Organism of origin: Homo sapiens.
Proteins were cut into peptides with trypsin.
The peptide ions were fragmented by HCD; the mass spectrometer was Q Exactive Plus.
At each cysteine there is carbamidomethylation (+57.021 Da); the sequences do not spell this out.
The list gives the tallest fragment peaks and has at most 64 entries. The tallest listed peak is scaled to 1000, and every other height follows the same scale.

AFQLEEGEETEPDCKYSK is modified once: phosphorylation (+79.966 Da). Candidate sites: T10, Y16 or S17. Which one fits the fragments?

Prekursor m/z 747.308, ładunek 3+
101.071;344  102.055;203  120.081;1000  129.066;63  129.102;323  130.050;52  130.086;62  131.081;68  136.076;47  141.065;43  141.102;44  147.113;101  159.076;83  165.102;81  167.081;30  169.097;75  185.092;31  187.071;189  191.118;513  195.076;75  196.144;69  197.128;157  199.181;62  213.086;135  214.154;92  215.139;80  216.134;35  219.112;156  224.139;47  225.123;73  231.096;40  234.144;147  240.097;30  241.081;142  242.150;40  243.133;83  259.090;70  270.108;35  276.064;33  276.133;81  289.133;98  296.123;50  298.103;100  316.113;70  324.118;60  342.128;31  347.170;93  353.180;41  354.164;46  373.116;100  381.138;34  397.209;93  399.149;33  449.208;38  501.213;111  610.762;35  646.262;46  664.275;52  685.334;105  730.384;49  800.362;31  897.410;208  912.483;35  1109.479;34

Modified at T10: AFQLEEGEET(+79.97)EPDCKYSK. The ions y3 at 397.209, y5 at 685.334 and y7 at 897.410 fit T10 and not Y16. The fragment evidence, y2 at 234.144, y5 at 685.334 and y7 at 897.410, agrees with T10 but not with S17.

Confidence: very high
Fragment annotation: 120.08: immonium F, 191.12: a2, 101.07: immonium Q, 129.10: y1-H2O, 897.41: y7, 102.06: immonium E, 187.07: int(EG), 219.11: b2, 234.14: y2, 241.08: int(EE-H2O), 213.09: int(PD), 501.21: int(PDCK), 685.33: y5, 147.11: y1, 373.12: int(PDC), 298.10: int(EEG-H2O), 289.13: int(CK), 397.21: y3, 347.17: b3, 214.15: int(QL-CO), 243.13: int(LE), 159.08: int(EG-CO), 276.13: int(FQ), 215.14: int(LE-CO), 225.12: int(LE-H2O), 316.11: int(EEG), 259.09: int(EE), 130.09: y1-NH3, 324.12: int(EPD-H2O), 664.28: int(PDCKY), 136.08: immonium Y, 242.15: int(QL), 231.10: int(EE-CO), 449.21: y7²⁺, 216.13: y2-H2O, 1109.48: y9-H3PO4, 276.06: int(DC), 342.13: int(EPD), 800.36: y6, 185.09: int(PD-CO)